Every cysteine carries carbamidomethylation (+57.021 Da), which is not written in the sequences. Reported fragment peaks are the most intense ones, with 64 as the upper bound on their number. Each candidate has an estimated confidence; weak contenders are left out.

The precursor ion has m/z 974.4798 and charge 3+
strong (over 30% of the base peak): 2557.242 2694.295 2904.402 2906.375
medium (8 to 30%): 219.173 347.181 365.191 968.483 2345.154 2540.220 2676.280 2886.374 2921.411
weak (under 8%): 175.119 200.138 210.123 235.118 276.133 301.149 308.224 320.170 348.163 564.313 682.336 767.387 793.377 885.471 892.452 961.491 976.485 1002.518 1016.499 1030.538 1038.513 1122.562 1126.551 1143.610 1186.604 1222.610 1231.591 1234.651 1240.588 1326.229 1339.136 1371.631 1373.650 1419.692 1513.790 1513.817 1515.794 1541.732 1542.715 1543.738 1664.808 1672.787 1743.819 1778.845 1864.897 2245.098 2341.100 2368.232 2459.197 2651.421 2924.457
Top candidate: QVHPDTGISSK(+28.03)AMGIMNSFVNDIFER [likely, 80%]
Marked peaks: y23 (2557.24), y24 (2694.30), prec (2921.41), y24-18 (2676.28), y21 (2345.15), b3 (365.19), prec-18^3 (968.48), y23-17 (2540.22), b3-18 (347.18), b3-17 (348.16), y10 (1240.59), y4 (564.31), b14-18 (1419.69), y11 (1371.63), y9 (1126.55), b22-17 (2341.10), y6 (793.38), b15-17^2 (767.39), y1 (175.12), b17-17 (1778.85), b2-18 (210.12), y7 (892.45), y13 (1541.73), y15 (1743.82), b16-17 (1664.81), a2 (200.14), y14 (1672.79), y24-17^2 (1339.14), int HP (235.12), y20^2 (1122.56), b18-18 (1864.90), b13-17^2 (682.34)

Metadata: The sample material stems from Homo sapiens. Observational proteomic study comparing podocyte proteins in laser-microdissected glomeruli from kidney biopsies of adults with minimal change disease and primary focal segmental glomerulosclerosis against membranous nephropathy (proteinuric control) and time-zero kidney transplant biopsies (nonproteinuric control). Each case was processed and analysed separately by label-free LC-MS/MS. The proteins were cleaved with trypsin. Data were collected on Q Exactive.